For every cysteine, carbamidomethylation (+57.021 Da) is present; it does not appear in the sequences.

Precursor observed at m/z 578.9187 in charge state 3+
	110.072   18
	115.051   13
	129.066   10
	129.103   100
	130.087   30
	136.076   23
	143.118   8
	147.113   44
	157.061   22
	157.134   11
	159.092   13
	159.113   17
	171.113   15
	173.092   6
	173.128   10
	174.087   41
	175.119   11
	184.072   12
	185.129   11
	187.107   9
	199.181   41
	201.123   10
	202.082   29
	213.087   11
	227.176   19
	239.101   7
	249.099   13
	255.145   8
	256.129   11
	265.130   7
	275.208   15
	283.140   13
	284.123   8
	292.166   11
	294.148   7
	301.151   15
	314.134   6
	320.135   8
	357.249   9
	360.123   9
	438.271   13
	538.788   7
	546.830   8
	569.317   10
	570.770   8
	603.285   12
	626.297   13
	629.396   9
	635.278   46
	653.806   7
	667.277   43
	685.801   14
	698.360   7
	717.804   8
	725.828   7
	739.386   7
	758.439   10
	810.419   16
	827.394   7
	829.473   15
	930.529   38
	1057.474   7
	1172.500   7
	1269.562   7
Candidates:
1. NSVTPDM[Oxidation]M[Oxidation]EEMYKK (near certain, 99%)
Chemical formula: C71H115N17O27S3; Matched intensity: 50%; Bonds covered: 9 of 13; Protein's organism: Homo sapiens; Observed mass: 1733.734 Da
Assignments: y1-H2O at 129.103 | y1-NH3 at 130.087 | immonium Y at 136.076 | y1 at 147.113 | a2 at 174.087 | b2-H2O at 184.072 | b2 at 202.082 | y2 at 275.208 | b3-H2O at 283.140 | b3-NH3 at 284.123 | b3 at 301.151 | internal TPD at 314.134 | internal PDM[Oxidation] at 360.123 | y3 at 438.271 | y4 at 569.317 | y10-CH4SO++ at 635.278 | y10++ at 667.277 | y11-CH4SO++ at 685.801 | y5 at 698.360 | y11++ at 717.804 | y6 at 827.394 | y8-CH4SO at 1057.474 | y9-CH4SO at 1172.500
Likely interfering peptide: IITAESGKPLK (2+), giving b2 at 227.176 | y3 at 357.249 | y6 at 629.396 | y7 at 758.439 | y8 at 829.473 | y9 at 930.529

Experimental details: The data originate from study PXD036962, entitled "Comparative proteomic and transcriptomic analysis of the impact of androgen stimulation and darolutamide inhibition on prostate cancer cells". Material from Homo sapiens was analysed. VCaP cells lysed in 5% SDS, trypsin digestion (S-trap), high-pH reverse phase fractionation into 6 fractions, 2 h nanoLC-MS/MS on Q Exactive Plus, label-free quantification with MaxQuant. The sample: strain: VCaP; material: prostate cancer cell line. The digest was prepared with trypsin. The measurements used Q Exactive Plus as the mass spectrometer and HCD for fragmentation.